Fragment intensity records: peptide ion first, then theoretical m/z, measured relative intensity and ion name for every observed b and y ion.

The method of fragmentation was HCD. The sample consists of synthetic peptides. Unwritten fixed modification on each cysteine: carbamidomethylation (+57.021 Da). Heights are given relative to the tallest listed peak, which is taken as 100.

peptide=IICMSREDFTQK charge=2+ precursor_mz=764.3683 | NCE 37
147.113   42 = y1, 227.175   26 = b2,
275.171   14 = y2, 376.219   18 = y3,
387.206   25 = b3, 462.233   2 = y7++,
503.228   2 = b8++, 523.287   13 = y4,
638.314   3 = y5, 651.284   8 = y10++,
707.826   9 = y11++, 761.380   8 = b6,
890.422   6 = b7, 923.458   4 = y7,
1005.449   100 = b8, 1010.490   13 = y8,
1141.531   21 = y9, 1152.518   19 = b9,
1253.565   16 = b10, 1301.561   63 = y10,
1381.624   8 = b11, 1414.645   9 = y11

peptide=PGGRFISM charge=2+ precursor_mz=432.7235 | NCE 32
150.058   28 = y1, 155.081   3 = b2,
184.606   2 = b4++, 237.090   18 = y2,
258.140   8 = b5++, 314.682   9 = b6++,
358.198   7 = b7++, 368.204   7 = b4,
515.273   14 = b5, 628.357   14 = b6,
710.365   12 = y6, 715.389   7 = b7,
767.387   100 = y7

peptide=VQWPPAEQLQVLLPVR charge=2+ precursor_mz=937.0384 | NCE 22
228.134   11 = b2, 371.240   16 = y3,
414.214   11 = b3, 484.324   5 = y4,
511.266   3 = b4, 597.408   2 = y5,
730.435   100 = y13++, 823.475   55 = y14++,
824.535   2 = y7, 1049.542   1 = b9,
1065.678   2 = y9, 1194.720   2 = y10,
1276.668   2 = b11, 1362.810   7 = y12,
1389.753   3 = b12, 1459.863   23 = y13,
1502.837   9 = b13, 1645.942   3 = y14

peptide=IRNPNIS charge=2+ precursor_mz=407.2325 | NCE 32
106.050   10 = y1, 219.134   5 = y2,
241.148   1 = b4++, 270.192   7 = b2,
298.169   12 = b5++, 354.711   3 = b6++,
384.235   33 = b3, 481.288   2 = b4,
595.331   100 = b5, 700.374   2 = y6,
708.415   4 = b6

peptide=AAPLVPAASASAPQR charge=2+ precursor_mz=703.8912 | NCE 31
240.134   7 = b3, 353.218   15 = b4,
400.230   1 = y3, 452.287   10 = b5,
478.251   6 = y10++, 527.786   2 = y11++,
558.299   2 = y5, 629.337   1 = y6,
632.854   4 = y13++, 716.369   3 = y7,
787.406   3 = y8, 858.443   2 = y9,
955.496   100 = y10, 1054.564   4 = y11

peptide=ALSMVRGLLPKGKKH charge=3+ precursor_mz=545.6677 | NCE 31
156.077   100 = y1, 185.128   17 = b2,
272.160   2 = b3, 284.172   3 = y2,
347.722   24 = y6++, 404.264   2 = y7++,
469.288   7 = y4, 597.383   4 = y5,
616.901   3 = y11++, 676.416   12 = b13++,
682.421   7 = y12++, 694.436   18 = y6,
715.392   3 = b7, 725.937   62 = y13++,
740.463   29 = b14++, 782.479   4 = y14++,
828.476   11 = b8, 941.560   19 = b9,
1166.708   2 = b11

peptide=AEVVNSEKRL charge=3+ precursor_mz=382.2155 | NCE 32
132.102   2 = y1, 201.087   22 = b2,
288.203   5 = y2, 300.155   1 = b3,
316.690   8 = y5++, 373.711   25 = y6++,
416.298   24 = y3, 423.246   24 = y7++,
472.780   9 = y8++, 537.301   2 = y9++,
545.341   11 = y4, 632.373   39 = y5,
746.416   100 = y6, 845.484   31 = y7

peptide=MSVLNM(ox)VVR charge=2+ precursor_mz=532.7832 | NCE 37
175.119   64 = y1, 219.080   81 = b2,
274.187   26 = y2, 317.671   4 = y5++,
318.148   21 = b3, 373.256   26 = y3,
374.213   9 = y6++, 520.291   21 = y4,
634.334   100 = y5, 747.418   89 = y6,
846.487   28 = y7, 933.519   36 = y8

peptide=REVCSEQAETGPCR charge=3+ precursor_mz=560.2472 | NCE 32
175.119   12 = y1, 216.605   11 = y3++,
245.116   10 = y4++, 295.639   10 = y5++,
316.645   4 = b5++, 335.150   5 = y2,
381.166   17 = b6++, 385.219   2 = b3,
432.202   33 = y3, 445.195   20 = b7++,
480.714   15 = b8++, 489.224   64 = y4,
545.250   17 = b4, 590.271   100 = y5,
595.759   3 = b10++, 632.282   24 = b5,
719.314   50 = y6, 761.325   53 = b6,
790.351   42 = y7, 889.383   36 = b7,
918.410   6 = y8, 960.420   22 = b8,
1089.463   8 = b9

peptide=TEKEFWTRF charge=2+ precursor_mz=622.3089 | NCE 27
166.086   5 = y1, 231.098   19 = b2,
359.193   10 = b3, 423.235   14 = y3,
488.235   24 = b4, 507.264   100 = y7++,
539.769   14 = b8++, 571.785   14 = y8++,
609.314   29 = y4, 635.304   10 = b5,
756.383   62 = y5, 885.425   76 = y6,
1013.520   38 = y7

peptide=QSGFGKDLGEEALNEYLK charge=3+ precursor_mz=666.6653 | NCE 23
147.113   14 = y1, 216.098   12 = b2,
260.197   6 = y2, 390.219   9 = y6++,
423.260   6 = y3, 425.737   6 = y7++,
490.258   4 = y8++, 510.243   4 = b10++,
552.303   6 = y4, 554.780   1 = y9++,
574.765   10 = b11++, 583.290   1 = y10++,
610.283   10 = b12++, 666.346   100 = y5,
761.393   1 = y13++, 779.430   42 = y6,
788.368   1 = b15++, 789.904   22 = y14++,
850.467   39 = y7, 863.438   3 = y15++,
891.949   38 = y16++, 926.442   3 = b17++,
935.465   20 = y17++, 979.509   23 = y8,
1019.479   1 = b10, 1108.552   4 = y9,
1148.522   1 = b11, 1165.573   6 = y10

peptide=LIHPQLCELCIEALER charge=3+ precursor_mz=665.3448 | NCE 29
175.119   16 = y1, 304.162   10 = y2,
351.719   1 = b6++, 364.234   10 = b3,
365.708   2 = y6++, 417.246   13 = y3,
431.734   7 = b7++, 445.724   8 = y7++,
488.283   46 = y4, 496.255   18 = b8++,
552.797   9 = b9++, 589.346   10 = b5,
617.325   100 = y5, 632.812   7 = b10++,
702.430   20 = b6, 730.409   69 = y6,
862.460   15 = b7, 890.440   71 = y7,
991.503   69 = b8, 1003.524   11 = y8,
1104.587   39 = b9, 1132.567   4 = y9,
1264.618   21 = b10, 1377.702   1 = b11

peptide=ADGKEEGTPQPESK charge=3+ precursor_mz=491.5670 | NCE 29
147.113   7 = y1, 187.071   17 = b2,
230.624   6 = y4++, 234.145   30 = y2,
244.093   1 = b3, 343.179   71 = y6++,
363.187   2 = y3, 394.675   5 = b8++,
460.240   100 = y4, 501.230   5 = b5,
588.299   7 = y5, 630.273   6 = b6,
643.815   9 = y12++, 685.352   62 = y6,
687.294   15 = b7, 701.328   9 = y13++,
788.342   29 = b8

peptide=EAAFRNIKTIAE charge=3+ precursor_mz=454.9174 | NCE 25
148.060   100 = y1, 201.087   7 = b2,
219.098   24 = y2, 345.172   7 = b6++,
465.761   3 = b8++, 516.285   21 = b9++,
561.324   29 = y5, 572.827   43 = b10++,
575.294   16 = b5, 608.346   32 = b11++,
674.408   11 = y6, 689.337   25 = b6,
788.451   4 = y7, 802.421   36 = b7,
930.516   5 = b8